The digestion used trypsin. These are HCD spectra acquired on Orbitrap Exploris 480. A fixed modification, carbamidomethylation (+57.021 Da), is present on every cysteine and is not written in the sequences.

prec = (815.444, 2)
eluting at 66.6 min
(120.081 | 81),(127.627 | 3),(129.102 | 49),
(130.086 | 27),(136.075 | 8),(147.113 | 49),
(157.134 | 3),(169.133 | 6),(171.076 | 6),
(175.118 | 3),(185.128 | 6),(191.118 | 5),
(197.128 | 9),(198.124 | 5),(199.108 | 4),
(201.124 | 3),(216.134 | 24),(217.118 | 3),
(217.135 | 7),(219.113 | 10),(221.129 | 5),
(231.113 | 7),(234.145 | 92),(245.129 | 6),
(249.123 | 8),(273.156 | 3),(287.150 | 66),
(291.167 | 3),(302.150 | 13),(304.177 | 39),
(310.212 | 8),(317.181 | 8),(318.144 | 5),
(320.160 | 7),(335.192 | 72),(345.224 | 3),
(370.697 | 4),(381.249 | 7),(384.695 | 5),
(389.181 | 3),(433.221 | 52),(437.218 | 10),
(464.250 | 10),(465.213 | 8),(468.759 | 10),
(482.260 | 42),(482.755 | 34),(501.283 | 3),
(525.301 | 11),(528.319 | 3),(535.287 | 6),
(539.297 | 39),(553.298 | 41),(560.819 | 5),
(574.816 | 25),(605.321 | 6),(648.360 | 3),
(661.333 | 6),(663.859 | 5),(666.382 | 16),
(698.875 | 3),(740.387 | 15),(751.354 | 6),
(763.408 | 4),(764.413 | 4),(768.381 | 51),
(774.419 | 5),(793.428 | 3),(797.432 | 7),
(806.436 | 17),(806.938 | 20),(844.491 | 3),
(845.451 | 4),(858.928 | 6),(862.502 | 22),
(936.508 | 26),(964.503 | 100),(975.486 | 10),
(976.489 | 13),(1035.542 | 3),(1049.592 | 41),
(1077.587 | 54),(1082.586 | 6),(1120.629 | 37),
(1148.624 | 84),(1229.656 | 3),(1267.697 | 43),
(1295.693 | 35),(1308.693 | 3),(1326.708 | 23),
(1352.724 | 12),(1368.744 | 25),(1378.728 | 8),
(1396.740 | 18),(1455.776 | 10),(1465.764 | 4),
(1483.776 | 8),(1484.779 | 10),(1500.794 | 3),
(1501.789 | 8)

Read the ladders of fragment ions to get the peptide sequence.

The precursor at m/z 815.444, charge 2+, has a neutral mass of 1628.873 Da.

y ladder, read from the C-terminal end, beginning with water plus a proton (19.018):
y1 147.113: +128.095 = K
y2 234.145: +87.032 = S
y3 335.192: +101.047 = T
y4 482.260: +147.068 = F
y5 553.298: +71.038 = A
y6 666.382: +113.084 = L/I
y8 862.502: +196.120 = a gap that may be P + V (this step gives no order)
y10 1082.586: +220.084 = a gap that may be G + Y (this step gives no order)
y11 1229.656: +147.070 = F
y12 1326.708: +97.052 = P
What remains between the final y ion and the whole peptide (MH+)? 303.17 = a gap that may be F + R (this step gives no order)

b series, N-terminal residue first, counted from a proton (1.007):
b2 304.177: +303.170 = a gap that may be F + R (this step gives no order)
b? 605.321: +301.144 = unidentified residues
b? 768.381: +163.060 = Y
b? 964.503: +196.122 = a gap that may be P + V (this step gives no order)
b? 1077.587: +113.084 = L/I
b? 1148.624: +71.037 = A
b? 1295.693: +147.069 = F
b? 1396.740: +101.047 = T
b? 1483.776: +87.036 = S
Delta (MH+ - H2O - last b): 128.09 = K

Between the cleavages of b 605.321 and y 1082.586, by the precursor mass: 57.02 = G

From these steps alone: [303.170 Da]PFGY[196.122 Da]LAFTSK. Each L may be isoleucine.

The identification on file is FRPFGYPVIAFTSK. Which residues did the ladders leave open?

FR accounts for the 303.170 gap (calc. 303.170).
PV accounts for the 196.122 gap (calc. 196.121).
Calculated mass 1628.871 Da; observed 1628.873 Da.

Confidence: 0.99
Peak labels: 120.081 imm(F), 129.102 y1-H2O+, 130.086 y1-NH3+, 136.075 imm(Y), 147.113 y1+, 157.134 internal IA-CO, 169.133 internal PV-CO, 185.128 internal IA, 191.118 internal AF-CO, 197.128 internal PV, 216.134 y2-H2O+, 217.118 y2-NH3+, 217.135 internal PF-CO, 219.113 internal AF, 221.129 internal FT-CO, 231.113 internal FT-H2O, 234.145 y2+, 245.129 internal PF, 249.123 internal FT, 287.150 b2-NH3+, 302.150 internal PFG, 304.177 b2+, 310.212 internal PVI, 317.181 y3-H2O+, 318.144 internal GYP, 320.160 internal AFT, 335.192 y3+, 381.249 internal PVIA, 433.221 b7++, 464.250 y4-H2O+, 465.213 internal PFGY, 482.260 y4+, 482.755 b8++, 528.319 internal PVIAF, 535.287 y5-H2O+, 539.297 b9++, 553.298 y5+, 574.816 b10++, 605.321 b5+, 661.333 internal PFGYPV, 663.859 y12++, 666.382 y6+, 698.875 b12++, 740.387 a6+, 751.354 b6-NH3+, 768.381 b6+, 806.436 p-H2O++, 806.938 p-H2O++ 13C, 844.491 y8-H2O+, 862.502 y8+, 936.508 a8+, 964.503 b8+, 1049.592 a9+, 1077.587 b9+, 1082.586 y10+, 1120.629 a10+, 1148.624 b10+, 1229.656 y11+, 1267.697 a11+, 1295.693 b11+, 1308.693 y12-H2O+, 1326.708 y12+, 1368.744 a12+, 1378.728 b12-H2O+, 1396.740 b12+, 1455.776 a13+, 1465.764 b13-H2O+, 1483.776 b13+, 1484.779 b13+ 13C